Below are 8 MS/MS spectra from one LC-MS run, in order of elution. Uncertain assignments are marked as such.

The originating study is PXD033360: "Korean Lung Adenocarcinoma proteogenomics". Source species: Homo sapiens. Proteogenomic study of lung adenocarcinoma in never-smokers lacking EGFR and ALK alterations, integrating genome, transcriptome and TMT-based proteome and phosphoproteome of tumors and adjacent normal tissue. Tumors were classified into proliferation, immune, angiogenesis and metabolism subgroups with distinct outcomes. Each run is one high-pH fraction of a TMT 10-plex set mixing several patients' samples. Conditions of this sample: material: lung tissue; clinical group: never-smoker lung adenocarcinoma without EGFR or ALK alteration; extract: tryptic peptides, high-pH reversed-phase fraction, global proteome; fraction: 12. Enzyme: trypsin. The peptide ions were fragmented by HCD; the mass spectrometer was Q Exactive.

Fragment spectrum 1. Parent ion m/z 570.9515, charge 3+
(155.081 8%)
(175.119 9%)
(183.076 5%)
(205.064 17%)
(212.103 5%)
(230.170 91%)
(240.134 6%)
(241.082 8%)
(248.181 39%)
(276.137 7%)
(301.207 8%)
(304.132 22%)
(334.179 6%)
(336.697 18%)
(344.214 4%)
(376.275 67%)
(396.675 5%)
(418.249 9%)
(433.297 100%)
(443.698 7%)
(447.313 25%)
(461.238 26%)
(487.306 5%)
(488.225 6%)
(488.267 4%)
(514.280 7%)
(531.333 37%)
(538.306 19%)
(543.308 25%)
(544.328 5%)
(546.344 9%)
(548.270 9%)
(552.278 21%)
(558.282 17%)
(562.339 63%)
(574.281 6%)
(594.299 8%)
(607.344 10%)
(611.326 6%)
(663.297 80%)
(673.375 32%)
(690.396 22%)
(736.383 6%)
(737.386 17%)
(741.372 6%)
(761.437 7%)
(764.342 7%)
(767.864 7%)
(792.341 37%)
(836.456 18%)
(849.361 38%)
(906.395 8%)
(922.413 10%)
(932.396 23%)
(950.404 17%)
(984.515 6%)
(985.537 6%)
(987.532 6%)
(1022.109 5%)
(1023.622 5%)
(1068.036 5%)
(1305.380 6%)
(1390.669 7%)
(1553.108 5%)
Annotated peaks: y1 = 376.275, y2 = 433.297, y3 = 562.339, y4 = 690.396, y5 = 761.437, b1 = 301.207, b2 = 461.238, b3 = 548.270, b4 = 663.297, b5 = 792.341, b6 = 849.361, b7 = 950.404, y3-H2O = 544.328, y4-NH3 = 673.375, y4-H2O 2+ = 336.697, b7-H2O = 932.396, a5 = 764.342, a7 = 922.413, cleaved tag = 230.170
Match: (+229.16)-AC(+57.02)SDEGTAQEGK(+229.16), firm
Peptide ends: one end was not made by the enzyme; Residues whose order the peaks leave open: none

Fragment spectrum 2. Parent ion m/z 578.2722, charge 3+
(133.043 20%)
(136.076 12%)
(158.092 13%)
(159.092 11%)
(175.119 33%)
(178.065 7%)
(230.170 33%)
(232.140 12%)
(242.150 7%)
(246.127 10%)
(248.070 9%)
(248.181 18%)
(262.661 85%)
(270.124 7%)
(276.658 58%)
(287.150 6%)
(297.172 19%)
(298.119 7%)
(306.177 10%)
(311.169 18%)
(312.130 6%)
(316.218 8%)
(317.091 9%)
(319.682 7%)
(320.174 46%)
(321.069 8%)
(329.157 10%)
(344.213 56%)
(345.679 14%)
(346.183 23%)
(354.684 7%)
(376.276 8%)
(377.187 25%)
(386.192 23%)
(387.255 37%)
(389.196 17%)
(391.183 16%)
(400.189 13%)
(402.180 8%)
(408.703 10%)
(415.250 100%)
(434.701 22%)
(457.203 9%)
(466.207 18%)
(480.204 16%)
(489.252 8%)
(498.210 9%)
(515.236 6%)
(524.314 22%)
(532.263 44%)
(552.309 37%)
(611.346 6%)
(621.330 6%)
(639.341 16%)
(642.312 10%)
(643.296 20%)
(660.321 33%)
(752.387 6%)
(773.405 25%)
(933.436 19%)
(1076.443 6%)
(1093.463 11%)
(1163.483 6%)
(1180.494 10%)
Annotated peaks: y1 = 175.119, y2 = 232.140, y3 = 346.183, y4 = 532.263, y5 = 660.321, y6 = 773.405, y7 = 933.436, y8 = 1093.463, y9 = 1180.494, b1 = 344.213, b2 = 415.250, b3 = 552.309, b3 2+ = 276.658, b4 = 639.341, b4 2+ = 320.174, b5 2+ = 400.189, b6 2+ = 480.204, y1-NH3 = 158.092, y3-NH3 = 329.157, y4-NH3 = 515.236, y5-NH3 = 643.296, y8-NH3 = 1076.443, y9-NH3 = 1163.483, b4-H2O = 621.330, b4-H2O 2+ = 311.169, b5-H2O 2+ = 391.183, a1 = 316.218, a2 = 387.255, a3 = 524.314, a4 = 611.346, internal LQ = 242.150, internal SC(+57.02) = 248.070, internal C(+57.02)C(+57.02) = 321.069, internal C(+57.02)LQ = 402.180, imm(C(cam)) = 133.043, imm(W) = 159.092, cleaved tag = 230.170
Match: (+229.16)-NAHSC(+57.02)C(+57.02)LQWNGR isolated at M+1, firm
Residues whose order the peaks leave open: none

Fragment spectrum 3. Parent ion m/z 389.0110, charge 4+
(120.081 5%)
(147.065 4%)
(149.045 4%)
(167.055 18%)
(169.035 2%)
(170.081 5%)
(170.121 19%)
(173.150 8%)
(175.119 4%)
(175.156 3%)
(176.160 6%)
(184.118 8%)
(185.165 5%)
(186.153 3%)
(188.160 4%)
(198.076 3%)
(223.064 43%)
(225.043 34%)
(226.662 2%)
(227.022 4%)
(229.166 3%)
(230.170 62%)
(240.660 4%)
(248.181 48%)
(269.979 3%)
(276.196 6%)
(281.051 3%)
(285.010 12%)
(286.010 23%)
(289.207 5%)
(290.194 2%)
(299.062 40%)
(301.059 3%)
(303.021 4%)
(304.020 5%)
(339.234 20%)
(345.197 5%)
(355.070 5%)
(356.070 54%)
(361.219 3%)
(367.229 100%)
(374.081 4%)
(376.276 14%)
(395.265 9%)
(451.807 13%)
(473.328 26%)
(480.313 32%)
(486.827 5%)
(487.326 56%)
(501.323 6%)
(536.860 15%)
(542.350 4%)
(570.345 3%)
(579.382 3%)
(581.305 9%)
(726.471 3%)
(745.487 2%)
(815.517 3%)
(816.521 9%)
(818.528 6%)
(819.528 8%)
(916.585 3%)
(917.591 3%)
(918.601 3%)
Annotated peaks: y1 = 376.276, y5 2+ = 536.860, b1 = 367.229, b1 2+ = 184.118, b2 = 480.313, b2 2+ = 240.660, a1 = 339.234, cleaved tag = 230.170
Match: (+229.16)-HLPEK(+229.16)IK(+229.16) isolated at M+1, fair

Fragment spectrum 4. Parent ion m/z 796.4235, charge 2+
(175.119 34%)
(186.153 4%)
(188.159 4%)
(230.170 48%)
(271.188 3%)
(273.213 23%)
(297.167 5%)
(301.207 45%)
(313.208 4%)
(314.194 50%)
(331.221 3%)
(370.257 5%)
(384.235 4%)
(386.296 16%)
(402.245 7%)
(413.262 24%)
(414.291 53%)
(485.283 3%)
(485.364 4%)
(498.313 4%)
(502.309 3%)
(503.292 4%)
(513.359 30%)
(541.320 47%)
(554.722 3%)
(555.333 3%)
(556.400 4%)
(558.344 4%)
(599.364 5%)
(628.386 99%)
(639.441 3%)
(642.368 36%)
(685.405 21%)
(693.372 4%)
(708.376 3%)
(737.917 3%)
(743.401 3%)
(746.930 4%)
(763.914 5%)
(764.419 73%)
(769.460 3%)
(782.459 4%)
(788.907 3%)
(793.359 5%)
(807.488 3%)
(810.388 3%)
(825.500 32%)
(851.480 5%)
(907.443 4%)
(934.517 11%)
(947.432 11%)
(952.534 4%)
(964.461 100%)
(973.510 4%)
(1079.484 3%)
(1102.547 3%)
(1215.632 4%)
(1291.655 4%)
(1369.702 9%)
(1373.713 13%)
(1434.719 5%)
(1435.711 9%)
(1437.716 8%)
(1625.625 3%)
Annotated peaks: y1 = 175.119, y2 = 331.221, y4 = 558.344, y6 = 810.388, y7 = 907.443, y8 = 964.461, y9 = 1079.484, b1 = 301.207, b2 = 414.291, b3 = 513.359, b4 = 628.386, b5 = 685.405, b6 = 782.459, y2-H2O = 313.208, y2-NH3 = 314.194, y3-NH3 = 413.262, y4-NH3 = 541.320, y5-NH3 = 642.368, y6-NH3 = 793.359, y8-NH3 = 947.432, a1 = 273.213, a2 = 386.296, a3 = 485.364, internal QVR = 384.235, internal TQVR = 485.283, cleaved tag = 230.170
Match: (+229.16)-ALVDGPC(+47.98)TQVRR, good
Residues whose order the peaks leave open: C7-T8, Q9-V10

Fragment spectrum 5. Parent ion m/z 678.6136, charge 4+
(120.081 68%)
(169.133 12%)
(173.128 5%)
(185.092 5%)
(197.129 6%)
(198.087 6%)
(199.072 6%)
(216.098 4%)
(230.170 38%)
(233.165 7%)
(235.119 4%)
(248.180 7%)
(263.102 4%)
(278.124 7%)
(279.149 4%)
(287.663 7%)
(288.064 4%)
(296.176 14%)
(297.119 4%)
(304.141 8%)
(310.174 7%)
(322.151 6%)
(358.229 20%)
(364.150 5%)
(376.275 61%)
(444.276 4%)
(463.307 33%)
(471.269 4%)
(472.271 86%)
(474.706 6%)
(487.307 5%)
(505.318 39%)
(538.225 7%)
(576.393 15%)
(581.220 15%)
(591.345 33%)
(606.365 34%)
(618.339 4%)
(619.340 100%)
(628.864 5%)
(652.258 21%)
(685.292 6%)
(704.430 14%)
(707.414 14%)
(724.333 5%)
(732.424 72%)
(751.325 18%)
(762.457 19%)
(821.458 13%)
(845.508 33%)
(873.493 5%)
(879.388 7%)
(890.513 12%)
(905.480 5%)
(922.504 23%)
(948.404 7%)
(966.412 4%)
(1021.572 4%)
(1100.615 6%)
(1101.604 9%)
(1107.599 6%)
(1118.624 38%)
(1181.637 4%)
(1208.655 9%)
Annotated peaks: y1 = 376.275, y2 = 505.318, y3 = 606.365, y4 = 707.414, y5 = 821.458, y6 = 922.504, y7 = 1021.572, y8 = 1118.624, b1 = 358.229, b2 = 472.271, b3 = 619.340, b4 = 732.424, b5 = 845.508, b7 = 1107.599, y2-H2O = 487.307, y6-NH3 = 905.480, y8-H2O = 1100.615, y8-NH3 = 1101.604, a2 = 444.276, a3 = 591.345, a4 = 704.430, internal PV-CO = 169.133, internal PV = 197.129, internal TN-H2O = 198.087, internal TN = 216.098, internal HP = 235.119, internal FD = 263.102, imm(F) = 120.081, cleaved tag = 230.170
Match: (+229.16)-QNFLLFDM(+15.99)TTHPVTNTTEK(+229.16), good
Residues whose order the peaks leave open: F6-D7, M8-H11

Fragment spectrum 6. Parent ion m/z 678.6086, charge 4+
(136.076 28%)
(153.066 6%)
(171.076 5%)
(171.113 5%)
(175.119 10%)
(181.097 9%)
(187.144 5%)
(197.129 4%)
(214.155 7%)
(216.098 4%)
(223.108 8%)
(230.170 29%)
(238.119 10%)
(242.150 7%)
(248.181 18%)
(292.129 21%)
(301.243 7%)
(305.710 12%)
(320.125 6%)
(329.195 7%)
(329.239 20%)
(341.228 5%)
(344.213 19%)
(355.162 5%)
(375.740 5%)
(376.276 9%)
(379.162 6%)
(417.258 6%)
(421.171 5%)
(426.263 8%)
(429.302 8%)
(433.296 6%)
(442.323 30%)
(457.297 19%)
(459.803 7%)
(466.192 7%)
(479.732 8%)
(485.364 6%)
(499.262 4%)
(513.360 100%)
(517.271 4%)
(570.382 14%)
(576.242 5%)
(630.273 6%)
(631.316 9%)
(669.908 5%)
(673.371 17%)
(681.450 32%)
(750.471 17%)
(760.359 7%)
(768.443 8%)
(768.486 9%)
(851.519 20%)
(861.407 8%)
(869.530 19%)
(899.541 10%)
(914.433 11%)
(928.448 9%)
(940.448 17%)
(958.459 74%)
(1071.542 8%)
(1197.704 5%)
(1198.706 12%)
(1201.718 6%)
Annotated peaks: y1 = 175.119, b1 = 329.239, b2 = 442.323, b3 = 513.360, b5 = 681.450, b6 = 768.486, b7 = 869.530, b10 = 1197.704, y3-H2O = 329.195, y5-CH4SO = 517.271, y6-CH4SO = 631.316, y7-CH4SO = 760.359, y8-CH4SO = 861.407, y9-CH4SO = 958.459, y10-CH4SO = 1071.542, b6-H2O = 750.471, b7-H2O = 851.519, a1 = 301.243, a3 = 485.364, internal M(+15.99)TA = 320.125, internal SYQ = 379.162, internal QSSY = 466.192, imm(Y) = 136.076, cleaved tag = 230.170, b10 iso1 = 1198.706
Match: (+229.16)-VLAPASTLQSSYQIPTENSM(+15.99)TAR isolated at M+1, fair; or (+229.16)-VLAPASTLQSSYQIP(+15.99)TENSMTAR isolated at M+1, speculative

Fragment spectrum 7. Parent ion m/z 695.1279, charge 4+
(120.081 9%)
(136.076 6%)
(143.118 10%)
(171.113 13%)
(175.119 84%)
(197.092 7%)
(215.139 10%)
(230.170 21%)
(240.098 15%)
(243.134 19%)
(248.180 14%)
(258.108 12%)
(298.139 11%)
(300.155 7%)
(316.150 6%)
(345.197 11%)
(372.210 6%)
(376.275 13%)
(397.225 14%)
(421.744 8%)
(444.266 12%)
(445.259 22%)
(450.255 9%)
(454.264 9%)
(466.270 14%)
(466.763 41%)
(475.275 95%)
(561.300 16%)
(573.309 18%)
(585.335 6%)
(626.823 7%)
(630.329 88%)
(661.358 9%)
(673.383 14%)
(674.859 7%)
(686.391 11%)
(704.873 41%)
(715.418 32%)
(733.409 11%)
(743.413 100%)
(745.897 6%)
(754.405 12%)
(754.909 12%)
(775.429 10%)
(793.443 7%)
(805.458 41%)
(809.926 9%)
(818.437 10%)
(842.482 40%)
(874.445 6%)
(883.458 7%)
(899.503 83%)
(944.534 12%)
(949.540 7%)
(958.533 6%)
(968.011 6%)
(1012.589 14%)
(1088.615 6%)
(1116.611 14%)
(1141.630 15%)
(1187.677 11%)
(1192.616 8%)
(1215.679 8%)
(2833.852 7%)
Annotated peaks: y1 = 175.119, y9 = 949.540, y9 2+ = 475.275, y11 2+ = 561.300, y13 2+ = 661.358, y14 2+ = 704.873, y15 2+ = 754.405, y16 2+ = 818.437, y19 2+ = 968.011, b1 = 345.197, b2 = 444.266, b3 = 573.309, b4 = 630.329, b5 = 743.413, b6 = 842.482, b7 = 899.503, b8 = 1012.589, b9 = 1141.630, y9-NH3 2+ = 466.763, y15-NH3 2+ = 745.897, y16-NH3 2+ = 809.926, y17-NH3 2+ = 874.445, a5 = 715.418, internal GI-CO = 143.118, internal GI = 171.113, internal LE-CO = 215.139, internal EQ-H2O = 240.098, internal LE = 243.134, internal EQ = 258.108, internal EGI = 300.155, cleaved tag = 230.170, y15 2+ iso1 = 754.909
Match: (+229.16)-DVEGIVGLEQVSSLGDGPPGGRPRR isolated at M+1, firm
Residues whose order the peaks leave open: S13-L14, G15-D16, G17-R24

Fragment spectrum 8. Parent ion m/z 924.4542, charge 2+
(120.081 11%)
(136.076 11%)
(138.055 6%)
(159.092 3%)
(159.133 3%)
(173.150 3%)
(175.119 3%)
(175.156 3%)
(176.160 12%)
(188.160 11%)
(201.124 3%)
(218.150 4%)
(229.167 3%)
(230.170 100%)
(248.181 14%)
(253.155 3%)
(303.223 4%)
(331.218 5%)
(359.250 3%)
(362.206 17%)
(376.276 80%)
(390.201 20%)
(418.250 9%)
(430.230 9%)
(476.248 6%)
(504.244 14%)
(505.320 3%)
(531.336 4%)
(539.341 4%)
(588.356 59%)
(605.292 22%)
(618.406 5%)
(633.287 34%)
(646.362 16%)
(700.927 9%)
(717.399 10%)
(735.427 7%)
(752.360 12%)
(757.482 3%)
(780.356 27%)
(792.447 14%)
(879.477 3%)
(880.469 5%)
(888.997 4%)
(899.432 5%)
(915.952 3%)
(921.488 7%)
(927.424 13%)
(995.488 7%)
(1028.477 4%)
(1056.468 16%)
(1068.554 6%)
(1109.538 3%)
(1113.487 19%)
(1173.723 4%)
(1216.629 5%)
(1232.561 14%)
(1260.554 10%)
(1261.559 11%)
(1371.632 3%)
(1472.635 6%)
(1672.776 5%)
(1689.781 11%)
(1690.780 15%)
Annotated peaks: y1 = 376.276, y3 = 588.356, y4 = 735.427, y5 = 792.447, y6 = 921.488, y7 = 1068.554, b1 = 390.201, b2 = 504.244, b3 = 633.287, b4 = 780.356, b5 = 927.424, b6 = 1056.468, b7 = 1113.487, b8 = 1260.554, b10 = 1472.635, y1-NH3 = 359.250, a1 = 362.206, a2 = 476.248, a3 = 605.292, a4 = 752.360, a5 = 899.432, a6 = 1028.477, a8 = 1232.561, imm(F) = 120.081, cleaved tag = 230.170, b8 iso1 = 1261.559
Match: (+229.16)-C(+57.02)NEFFEGFPDK(+229.16), firm
Peptide ends: one end was not made by the enzyme; Residues whose order the peaks leave open: P9-D10